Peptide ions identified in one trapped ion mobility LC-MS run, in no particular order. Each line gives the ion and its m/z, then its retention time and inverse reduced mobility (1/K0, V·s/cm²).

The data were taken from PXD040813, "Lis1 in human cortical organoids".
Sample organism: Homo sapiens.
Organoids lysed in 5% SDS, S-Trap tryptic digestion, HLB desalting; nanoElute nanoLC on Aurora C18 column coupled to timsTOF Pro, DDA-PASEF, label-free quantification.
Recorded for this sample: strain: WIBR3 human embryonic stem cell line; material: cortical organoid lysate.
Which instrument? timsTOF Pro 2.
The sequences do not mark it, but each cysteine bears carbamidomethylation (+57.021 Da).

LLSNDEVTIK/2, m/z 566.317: 34.5 min, 1/K0 0.857
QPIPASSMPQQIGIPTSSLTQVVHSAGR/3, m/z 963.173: 65.6 min, 1/K0 1.144
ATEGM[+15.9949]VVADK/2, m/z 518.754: 8.1 min, 1/K0 0.797
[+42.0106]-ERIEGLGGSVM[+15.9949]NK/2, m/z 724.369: 67.3 min, 1/K0 0.950
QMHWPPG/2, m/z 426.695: 30.1 min, 1/K0 0.729
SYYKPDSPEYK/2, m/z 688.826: 16.8 min, 1/K0 0.929
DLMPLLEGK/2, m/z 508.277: 60.0 min, 1/K0 0.784
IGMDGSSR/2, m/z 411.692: 8.4 min, 1/K0 0.736
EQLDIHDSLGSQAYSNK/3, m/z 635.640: 36.6 min, 1/K0 0.847
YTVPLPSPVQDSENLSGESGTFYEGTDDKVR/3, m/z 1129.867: 62.9 min, 1/K0 1.031
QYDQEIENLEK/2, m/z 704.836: 37.2 min, 1/K0 0.950
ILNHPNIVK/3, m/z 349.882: 18.2 min, 1/K0 0.694
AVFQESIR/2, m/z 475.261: 27.0 min, 1/K0 0.793
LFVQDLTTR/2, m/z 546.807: 46.0 min, 1/K0 0.860
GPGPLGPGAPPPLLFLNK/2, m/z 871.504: 75.8 min, 1/K0 1.046
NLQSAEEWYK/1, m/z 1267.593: 37.4 min, 1/K0 1.533
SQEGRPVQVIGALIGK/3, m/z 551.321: 54.3 min, 1/K0 0.810
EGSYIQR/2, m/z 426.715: 8.7 min, 1/K0 0.749
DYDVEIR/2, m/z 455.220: 30.9 min, 1/K0 0.798
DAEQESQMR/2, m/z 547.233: 7.0 min, 1/K0 0.807
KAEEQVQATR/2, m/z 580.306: 3.6 min, 1/K0 0.848
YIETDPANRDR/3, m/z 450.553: 11.2 min, 1/K0 0.743
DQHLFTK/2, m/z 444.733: 11.3 min, 1/K0 0.778
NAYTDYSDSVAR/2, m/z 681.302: 27.7 min, 1/K0 0.918
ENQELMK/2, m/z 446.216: 8.5 min, 1/K0 0.795
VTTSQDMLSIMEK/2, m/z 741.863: 53.1 min, 1/K0 0.961
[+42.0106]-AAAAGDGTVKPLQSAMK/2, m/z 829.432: 40.6 min, 1/K0 1.058
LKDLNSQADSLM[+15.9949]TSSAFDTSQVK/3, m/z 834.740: 45.6 min, 1/K0 0.938
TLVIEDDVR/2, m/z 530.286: 36.1 min, 1/K0 0.844
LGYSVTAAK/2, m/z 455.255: 20.3 min, 1/K0 0.770
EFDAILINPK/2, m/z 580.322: 54.7 min, 1/K0 0.892
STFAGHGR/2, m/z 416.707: 0.1 min, 1/K0 0.738
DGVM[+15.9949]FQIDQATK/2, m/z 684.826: 43.0 min, 1/K0 0.902
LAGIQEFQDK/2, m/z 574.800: 36.0 min, 1/K0 0.863
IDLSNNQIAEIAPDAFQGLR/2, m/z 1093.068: 75.3 min, 1/K0 1.190
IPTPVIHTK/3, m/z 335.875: 21.5 min, 1/K0 0.668
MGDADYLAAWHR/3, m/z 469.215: 45.8 min, 1/K0 0.759
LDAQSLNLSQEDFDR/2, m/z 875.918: 53.3 min, 1/K0 1.037
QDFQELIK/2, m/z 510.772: 42.0 min, 1/K0 0.839
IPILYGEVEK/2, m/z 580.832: 48.0 min, 1/K0 0.869
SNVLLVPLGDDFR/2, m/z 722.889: 69.4 min, 1/K0 0.943